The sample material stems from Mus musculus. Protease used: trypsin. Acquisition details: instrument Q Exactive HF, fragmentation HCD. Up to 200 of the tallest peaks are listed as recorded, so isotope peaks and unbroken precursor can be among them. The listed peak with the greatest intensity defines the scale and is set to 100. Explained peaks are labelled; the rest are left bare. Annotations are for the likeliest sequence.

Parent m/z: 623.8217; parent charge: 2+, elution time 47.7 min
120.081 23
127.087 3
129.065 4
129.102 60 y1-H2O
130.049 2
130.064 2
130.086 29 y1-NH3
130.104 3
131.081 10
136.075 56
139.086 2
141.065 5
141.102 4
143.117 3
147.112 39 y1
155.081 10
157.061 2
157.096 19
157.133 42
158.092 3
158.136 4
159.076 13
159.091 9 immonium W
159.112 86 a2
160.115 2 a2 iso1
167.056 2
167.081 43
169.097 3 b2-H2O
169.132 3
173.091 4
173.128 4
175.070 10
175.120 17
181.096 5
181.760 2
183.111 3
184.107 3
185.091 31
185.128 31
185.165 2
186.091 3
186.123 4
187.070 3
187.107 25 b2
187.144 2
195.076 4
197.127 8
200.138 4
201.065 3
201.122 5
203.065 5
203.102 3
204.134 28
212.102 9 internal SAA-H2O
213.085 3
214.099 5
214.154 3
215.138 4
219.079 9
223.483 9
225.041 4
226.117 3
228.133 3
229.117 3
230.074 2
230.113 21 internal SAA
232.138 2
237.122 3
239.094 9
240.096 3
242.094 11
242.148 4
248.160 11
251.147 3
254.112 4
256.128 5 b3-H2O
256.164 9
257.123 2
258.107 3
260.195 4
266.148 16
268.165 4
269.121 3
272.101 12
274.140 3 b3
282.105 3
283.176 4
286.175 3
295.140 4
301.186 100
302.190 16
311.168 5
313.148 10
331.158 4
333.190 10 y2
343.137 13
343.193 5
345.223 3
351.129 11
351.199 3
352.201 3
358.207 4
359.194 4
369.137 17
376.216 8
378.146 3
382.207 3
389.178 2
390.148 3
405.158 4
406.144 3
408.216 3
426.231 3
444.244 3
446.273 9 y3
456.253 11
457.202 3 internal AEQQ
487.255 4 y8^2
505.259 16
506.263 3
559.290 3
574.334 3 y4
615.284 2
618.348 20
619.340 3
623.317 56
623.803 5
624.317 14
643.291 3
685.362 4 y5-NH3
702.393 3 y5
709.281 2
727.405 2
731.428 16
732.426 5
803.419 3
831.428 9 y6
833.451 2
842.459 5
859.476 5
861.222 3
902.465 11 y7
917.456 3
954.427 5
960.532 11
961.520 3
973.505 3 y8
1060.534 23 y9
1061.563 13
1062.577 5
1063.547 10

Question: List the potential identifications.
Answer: SVSAAEQQLWK [99%]